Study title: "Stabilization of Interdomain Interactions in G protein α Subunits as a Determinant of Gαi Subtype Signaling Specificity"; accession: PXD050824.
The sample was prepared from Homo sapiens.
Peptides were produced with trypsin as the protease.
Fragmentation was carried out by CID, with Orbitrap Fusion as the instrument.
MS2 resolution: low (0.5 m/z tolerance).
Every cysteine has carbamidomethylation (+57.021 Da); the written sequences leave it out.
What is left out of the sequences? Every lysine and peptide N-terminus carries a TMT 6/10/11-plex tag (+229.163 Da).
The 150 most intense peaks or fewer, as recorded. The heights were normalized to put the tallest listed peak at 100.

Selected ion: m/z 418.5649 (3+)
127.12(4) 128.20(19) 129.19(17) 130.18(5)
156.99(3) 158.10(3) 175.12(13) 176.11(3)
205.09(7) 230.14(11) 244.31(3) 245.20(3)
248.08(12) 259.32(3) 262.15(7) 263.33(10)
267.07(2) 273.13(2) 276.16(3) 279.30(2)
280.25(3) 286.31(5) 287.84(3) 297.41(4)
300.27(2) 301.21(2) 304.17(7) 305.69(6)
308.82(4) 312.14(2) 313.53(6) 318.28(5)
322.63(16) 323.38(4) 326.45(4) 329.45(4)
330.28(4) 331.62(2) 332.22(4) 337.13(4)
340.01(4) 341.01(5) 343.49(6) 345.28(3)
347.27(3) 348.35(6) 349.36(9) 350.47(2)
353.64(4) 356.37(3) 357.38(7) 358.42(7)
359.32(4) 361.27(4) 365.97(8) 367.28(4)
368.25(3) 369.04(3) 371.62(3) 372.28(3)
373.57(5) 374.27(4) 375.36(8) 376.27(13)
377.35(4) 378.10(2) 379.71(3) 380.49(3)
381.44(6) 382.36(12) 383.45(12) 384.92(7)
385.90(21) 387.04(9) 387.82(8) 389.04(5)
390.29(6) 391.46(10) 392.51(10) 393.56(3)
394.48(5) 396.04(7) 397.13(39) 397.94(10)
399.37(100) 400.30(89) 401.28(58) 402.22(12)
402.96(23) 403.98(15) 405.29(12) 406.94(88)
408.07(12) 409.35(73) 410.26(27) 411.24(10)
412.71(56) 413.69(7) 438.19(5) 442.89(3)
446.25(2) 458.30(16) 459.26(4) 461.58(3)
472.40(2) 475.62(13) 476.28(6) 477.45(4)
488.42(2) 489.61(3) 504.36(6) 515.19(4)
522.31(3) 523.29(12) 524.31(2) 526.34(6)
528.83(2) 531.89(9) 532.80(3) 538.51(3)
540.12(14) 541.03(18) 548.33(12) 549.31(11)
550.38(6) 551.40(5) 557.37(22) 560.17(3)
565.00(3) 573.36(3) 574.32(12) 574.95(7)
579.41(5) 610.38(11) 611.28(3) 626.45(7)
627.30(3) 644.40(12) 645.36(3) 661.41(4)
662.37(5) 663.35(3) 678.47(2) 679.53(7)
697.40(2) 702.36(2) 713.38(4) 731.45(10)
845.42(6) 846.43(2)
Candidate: VEVSSNPHR
Match confidence: confident, 99%
Lower-ranked matches: none found
Modifications: only the fixed ones | Calculated monoisotopic mass: 1252.6727 Da | Mass error: +0.1 ppm
Explained peaks: 175.12 -> y1; 312.14 -> y2; 322.63 -> b4++; 349.36 -> y6++; 409.35 -> y3; 410.26 -> y3 13C; 412.71 -> precursor-H2O+++; 458.30 -> b2; 459.26 -> b2 13C; 523.29 -> y4; 524.31 -> y4 13C; 557.37 -> b3; 610.38 -> y5; 611.28 -> y5 13C; 644.40 -> b4; 645.36 -> b4 13C; 697.40 -> y6; 731.45 -> b5; 845.42 -> b6; 846.43 -> b6 13C